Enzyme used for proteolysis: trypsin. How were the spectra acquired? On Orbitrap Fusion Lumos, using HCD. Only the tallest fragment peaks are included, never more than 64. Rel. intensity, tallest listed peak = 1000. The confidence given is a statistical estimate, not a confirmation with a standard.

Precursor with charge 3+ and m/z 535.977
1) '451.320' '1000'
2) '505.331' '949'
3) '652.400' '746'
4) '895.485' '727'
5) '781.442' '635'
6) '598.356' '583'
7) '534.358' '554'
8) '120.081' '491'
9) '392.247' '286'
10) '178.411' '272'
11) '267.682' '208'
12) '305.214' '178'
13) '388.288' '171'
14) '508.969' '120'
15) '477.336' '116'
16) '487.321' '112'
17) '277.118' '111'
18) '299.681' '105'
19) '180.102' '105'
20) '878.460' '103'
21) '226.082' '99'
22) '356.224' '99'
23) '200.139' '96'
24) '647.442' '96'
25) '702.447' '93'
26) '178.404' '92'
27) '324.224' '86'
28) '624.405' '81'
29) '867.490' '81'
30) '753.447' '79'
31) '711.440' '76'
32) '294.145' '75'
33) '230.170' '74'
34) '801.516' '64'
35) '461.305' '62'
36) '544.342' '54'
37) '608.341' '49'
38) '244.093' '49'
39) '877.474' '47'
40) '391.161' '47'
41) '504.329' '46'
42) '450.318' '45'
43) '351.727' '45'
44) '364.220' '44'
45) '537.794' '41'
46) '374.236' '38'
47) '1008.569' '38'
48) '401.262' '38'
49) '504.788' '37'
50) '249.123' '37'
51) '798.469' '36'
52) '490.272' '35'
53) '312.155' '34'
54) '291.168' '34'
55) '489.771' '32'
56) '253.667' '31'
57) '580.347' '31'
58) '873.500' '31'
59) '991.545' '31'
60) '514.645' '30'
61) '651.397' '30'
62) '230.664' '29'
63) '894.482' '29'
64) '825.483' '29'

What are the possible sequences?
{"[TMTpro]-SIFENLM[Oxidation]K[TMTpro]": "99%"}

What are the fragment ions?
imm(F) at 120.081; internal EN-H2O at 226.082; internal EN at 244.093; internal FE-CO at 249.123; y2-CH4SO++ at 267.682; internal FE at 277.118; y2-NH3++ at 291.168; y2++ at 299.681; cleaved tag at 305.214; y3-CH4SO++ at 324.224; y3++ at 356.224; internal FEN at 391.161; b1 at 392.247; y1 at 451.320; a2 at 477.336; b2-H2O at 487.321; b2 at 505.331; precursor-CH4SO+++ at 514.645; y2-CH4SO at 534.358; y2-H2O at 580.347; y2 at 598.356; a3 at 624.405; y3-CH4SO at 647.442; b3 at 652.400; y3 at 711.440; a4 at 753.447; b4 at 781.442; y4 at 825.483; a5 at 867.490; b5-H2O at 877.474; b5-NH3 at 878.460; b5 at 895.485; b6-NH3 at 991.545; b6 at 1008.569